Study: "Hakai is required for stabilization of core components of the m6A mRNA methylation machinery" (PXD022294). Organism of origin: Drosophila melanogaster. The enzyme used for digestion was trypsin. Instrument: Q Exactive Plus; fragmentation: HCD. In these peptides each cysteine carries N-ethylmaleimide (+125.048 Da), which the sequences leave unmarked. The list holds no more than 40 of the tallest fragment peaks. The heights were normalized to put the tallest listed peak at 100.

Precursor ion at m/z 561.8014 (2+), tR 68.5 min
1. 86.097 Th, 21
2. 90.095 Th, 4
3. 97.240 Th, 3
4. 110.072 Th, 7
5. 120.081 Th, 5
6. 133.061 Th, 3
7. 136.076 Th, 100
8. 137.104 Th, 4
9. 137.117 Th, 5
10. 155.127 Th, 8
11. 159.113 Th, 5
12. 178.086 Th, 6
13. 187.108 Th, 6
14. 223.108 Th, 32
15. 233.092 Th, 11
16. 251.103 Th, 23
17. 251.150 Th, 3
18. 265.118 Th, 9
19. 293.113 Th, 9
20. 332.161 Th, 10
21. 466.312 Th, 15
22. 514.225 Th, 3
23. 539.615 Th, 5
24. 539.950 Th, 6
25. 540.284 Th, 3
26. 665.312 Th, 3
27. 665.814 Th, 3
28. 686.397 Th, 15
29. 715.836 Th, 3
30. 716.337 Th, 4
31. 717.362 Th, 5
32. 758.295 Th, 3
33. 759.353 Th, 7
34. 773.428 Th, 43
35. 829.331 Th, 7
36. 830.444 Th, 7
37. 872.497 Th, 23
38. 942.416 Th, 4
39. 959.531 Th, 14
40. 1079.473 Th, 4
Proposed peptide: YSVSGYPTLK[Label:13C(6)15N(2)], probability 0.99
Modified residues: a heavy SILAC label on K10; Formula: C46[13C]6H79N9[15N]2O16; Share of listed intensity explained: 73%; Bonds covered: 6 of 9; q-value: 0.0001; Observed mass: 1121.588 Da
Annotated peaks: y1 155.127 | y4 466.312 | y6 686.397 | y7 773.428 | y8 872.497 | y9 959.531 | b2 251.103 | y1-H2O 137.117 | b2-H2O 233.092 | b3-H2O 332.161 | a2 223.108 | int. SV-CO 159.113 | int. SV 187.108 | L/I immonium 86.097 | Y immonium 136.076